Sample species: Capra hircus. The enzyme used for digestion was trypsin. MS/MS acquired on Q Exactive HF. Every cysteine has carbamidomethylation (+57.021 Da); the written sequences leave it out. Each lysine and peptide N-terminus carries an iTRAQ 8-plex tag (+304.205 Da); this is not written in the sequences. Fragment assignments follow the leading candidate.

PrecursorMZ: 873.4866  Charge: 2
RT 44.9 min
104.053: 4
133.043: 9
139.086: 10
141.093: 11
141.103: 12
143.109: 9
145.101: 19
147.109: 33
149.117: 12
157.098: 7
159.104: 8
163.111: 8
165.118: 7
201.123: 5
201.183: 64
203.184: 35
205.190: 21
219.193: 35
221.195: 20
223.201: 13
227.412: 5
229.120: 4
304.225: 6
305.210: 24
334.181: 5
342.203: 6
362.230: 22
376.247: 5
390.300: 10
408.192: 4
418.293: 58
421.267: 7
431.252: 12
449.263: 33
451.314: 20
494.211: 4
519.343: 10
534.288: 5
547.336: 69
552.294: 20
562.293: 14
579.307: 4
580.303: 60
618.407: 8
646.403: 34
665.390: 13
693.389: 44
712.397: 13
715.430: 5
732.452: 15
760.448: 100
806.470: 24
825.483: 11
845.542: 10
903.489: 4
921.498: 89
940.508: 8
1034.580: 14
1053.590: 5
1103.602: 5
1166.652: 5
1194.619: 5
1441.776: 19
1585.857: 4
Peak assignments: [(451.314, "y1 +K"), (712.397, "y3 +CT"), (825.483, "y4 +I"), (940.508, "y5 +D"), (1053.590, "y6 +L"), (362.230, "b1 +G"), (449.263, "b2 +S"), (580.303, "b3 +M"), (693.389, "b4 +I"), (806.470, "b5 +L"), (921.498, "b6 +D"), (1034.580, "b7 +I"), (1194.619, "b8 +C"), (431.252, "b2-H2O"), (562.293, "b3-H2O"), (903.489, "b6-H2O"), (421.267, "a2"), (665.390, "a4"), (342.203, "int. ILD"), (104.053, "immonium M"), (133.043, "immonium C(cam)"), (305.210, "cleaved tag")]
Likeliest peptide: GSMILDICTK (near certain, 99%)
Modifications: only the fixed ones
Molecular formula: C61[13C]14H132N18[15N]2O22S2
Calculated mass: 1744.9677 Da
Explained intensity: 37%
Backbone bonds with an ion: 9 of 9
Observed mass: 1744.959 Da